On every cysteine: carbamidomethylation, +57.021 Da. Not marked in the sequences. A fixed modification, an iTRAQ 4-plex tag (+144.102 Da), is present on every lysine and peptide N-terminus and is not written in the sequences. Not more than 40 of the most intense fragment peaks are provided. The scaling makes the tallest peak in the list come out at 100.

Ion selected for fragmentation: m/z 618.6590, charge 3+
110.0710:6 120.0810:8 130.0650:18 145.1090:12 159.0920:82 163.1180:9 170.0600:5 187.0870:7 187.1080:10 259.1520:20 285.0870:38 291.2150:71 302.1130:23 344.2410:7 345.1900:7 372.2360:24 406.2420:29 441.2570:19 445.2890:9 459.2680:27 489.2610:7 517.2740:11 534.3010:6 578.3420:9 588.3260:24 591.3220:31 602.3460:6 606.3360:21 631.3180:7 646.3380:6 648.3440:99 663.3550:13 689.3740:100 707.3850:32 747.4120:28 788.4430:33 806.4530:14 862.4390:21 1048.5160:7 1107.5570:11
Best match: NISFTVWDVGGQDK
Confidence in the match: confident, 99%
Other possibilities: nothing close
PTMs: only the fixed ones; Molecular formula: C78[13C]6H128N20[15N]2O25; Calculated monoisotopic mass: 1852.9563 Da; Bond coverage: 13 of 13; Neutral mass: 1852.955 Da; Order not shown by the fragments: none
Assignments: 120.0810 immonium F, 145.1090 tag ion, 159.0920 immonium W, 259.1520 b1, 291.2150 y1, 302.1130 int. WD, 344.2410 a2, 372.2360 b2, 406.2420 y2, 441.2570 b3-H2O, 459.2680 b3, 517.2740 y3-NH3, 534.3010 y3, 578.3420 a4, 588.3260 b4-H2O, 591.3220 y4, 606.3360 b4, 631.3180 y5-NH3, 648.3440 y5, 689.3740 b5-H2O, 707.3850 b5, 747.4120 y6, 788.4430 b6-H2O, 806.4530 b6, 862.4390 y7, 1048.5160 y8, 1107.5570 b8

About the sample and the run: Sample from Mus musculus. The sample: material: sperm; itraq mix: Cmtm4 knockout and wild type. The enzyme used for digestion was trypsin. Recorded on Q Exactive.